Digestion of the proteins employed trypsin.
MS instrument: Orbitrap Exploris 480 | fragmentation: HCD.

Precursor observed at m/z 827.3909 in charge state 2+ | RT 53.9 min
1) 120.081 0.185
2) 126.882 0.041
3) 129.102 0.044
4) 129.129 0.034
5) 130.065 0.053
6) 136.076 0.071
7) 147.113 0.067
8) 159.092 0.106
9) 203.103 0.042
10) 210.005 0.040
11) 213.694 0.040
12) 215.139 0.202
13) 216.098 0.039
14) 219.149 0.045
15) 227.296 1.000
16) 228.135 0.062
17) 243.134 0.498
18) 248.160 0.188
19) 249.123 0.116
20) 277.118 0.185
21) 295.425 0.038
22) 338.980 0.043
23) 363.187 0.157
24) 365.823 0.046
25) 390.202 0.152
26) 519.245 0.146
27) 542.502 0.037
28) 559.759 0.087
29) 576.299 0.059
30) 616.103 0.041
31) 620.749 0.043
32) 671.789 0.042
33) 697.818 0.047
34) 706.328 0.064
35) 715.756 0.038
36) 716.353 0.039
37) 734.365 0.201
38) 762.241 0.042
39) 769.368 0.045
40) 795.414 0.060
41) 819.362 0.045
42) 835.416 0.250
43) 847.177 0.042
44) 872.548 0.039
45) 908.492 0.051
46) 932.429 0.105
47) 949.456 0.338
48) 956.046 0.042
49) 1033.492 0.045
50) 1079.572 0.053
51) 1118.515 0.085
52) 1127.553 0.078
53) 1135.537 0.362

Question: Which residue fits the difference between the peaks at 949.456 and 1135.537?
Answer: The gap equals 186.081 and corresponds to tryptophan (W), which has a residue mass of 186.079.

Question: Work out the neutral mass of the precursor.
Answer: (m/z − 1.00728) × 2 = 1652.767 Da.

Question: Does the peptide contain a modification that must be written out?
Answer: The answer is no.

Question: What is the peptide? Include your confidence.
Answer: IEFEWNTGTNVDTK
Reliability: 99%

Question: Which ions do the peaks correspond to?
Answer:
- 147.113: y1
- 248.160: y2
- 363.187: y3
- 576.299: y5
- 734.365: y7
- 835.416: y8
- 949.456: y9
- 1135.537: y10
- 706.328: y12++
- 243.134: b2
- 390.202: b3
- 519.245: b4
- 819.362: b6
- 129.102: y1-H2O
- 716.353: y7-H2O
- 932.429: y9-NH3
- 1118.515: y10-NH3
- 559.759: y10-NH3++
- 697.818: y12-NH3++
- 215.139: a2
- 216.098: internal NT
- 249.123: internal EF-CO
- 277.118: internal EF
- 120.081: Imm-F
- 159.092: Imm-W

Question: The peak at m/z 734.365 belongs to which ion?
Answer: Assignment for m/z 734.365: y7, i.e. the last 7 residues (GTNVDTK), charge 1+.